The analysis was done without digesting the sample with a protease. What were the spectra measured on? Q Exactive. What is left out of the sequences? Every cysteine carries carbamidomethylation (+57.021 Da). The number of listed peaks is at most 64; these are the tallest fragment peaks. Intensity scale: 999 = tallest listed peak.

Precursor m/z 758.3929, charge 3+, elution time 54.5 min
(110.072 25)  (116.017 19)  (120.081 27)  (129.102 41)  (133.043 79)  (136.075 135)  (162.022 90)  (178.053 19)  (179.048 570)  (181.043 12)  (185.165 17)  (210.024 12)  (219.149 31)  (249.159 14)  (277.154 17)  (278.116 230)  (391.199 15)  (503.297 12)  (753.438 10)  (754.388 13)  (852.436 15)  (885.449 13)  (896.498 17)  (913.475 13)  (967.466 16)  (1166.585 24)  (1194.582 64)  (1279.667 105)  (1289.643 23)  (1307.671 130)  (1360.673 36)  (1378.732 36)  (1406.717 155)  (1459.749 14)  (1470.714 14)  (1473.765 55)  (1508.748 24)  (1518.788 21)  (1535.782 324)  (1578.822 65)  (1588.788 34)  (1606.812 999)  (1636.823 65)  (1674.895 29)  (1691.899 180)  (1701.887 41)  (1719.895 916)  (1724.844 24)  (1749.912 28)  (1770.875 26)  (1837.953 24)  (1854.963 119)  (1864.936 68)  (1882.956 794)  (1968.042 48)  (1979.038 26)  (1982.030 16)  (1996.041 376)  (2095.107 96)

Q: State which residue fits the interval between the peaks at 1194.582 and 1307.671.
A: gap=113.089; residue=leucine or isoleucine (L/I); residue mass=113.084

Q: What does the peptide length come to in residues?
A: Its length is 19 residues.

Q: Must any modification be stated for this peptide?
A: No reportable modification.

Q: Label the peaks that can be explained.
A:
- y1 +C, 179.048
- y2 +V, 278.116
- y3 +L, 391.199
- y15, 1770.875
- b4, 503.297
- b6 +HL, 753.438
- b7 +C, 913.475
- b10 +GSH, 1194.582
- b11 +L, 1307.671
- b13 +VE, 1535.782
- b14 +A, 1606.812
- b15 +L, 1719.895
- b16 +Y, 1882.956
- b17 +L, 1996.041
- b18 +V, 2095.107
- b11-H2O, 1289.643
- b14-H2O, 1588.788
- b15-H2O, 1701.887
- b16-H2O, 1864.936
- a2, 219.149
- a10, 1166.585
- a11, 1279.667
- a14, 1578.822
- a15, 1691.899
- a16, 1854.963
- a17, 1968.042
- int. LY-CO, 249.159
- int. LY, 277.154
- Imm-H, 110.072
- Imm-F, 120.081
- Imm-C(cam), 133.043
- Imm-Y, 136.075

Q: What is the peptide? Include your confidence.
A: FVKQHLCGSHLVEALYLVC, almost certain, 99%

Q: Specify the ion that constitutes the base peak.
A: Peak m/z 1606.812 -> b14: the first 14 residues (FVKQHLCGSHLVEA), charge 1+.

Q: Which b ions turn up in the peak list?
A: b4, b6, b7, b10, b11, b13, b14, b15, b16, b17 and b18.

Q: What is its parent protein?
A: Insulin-2 (Ins2, P01326, Mus musculus), residues 25 to 43.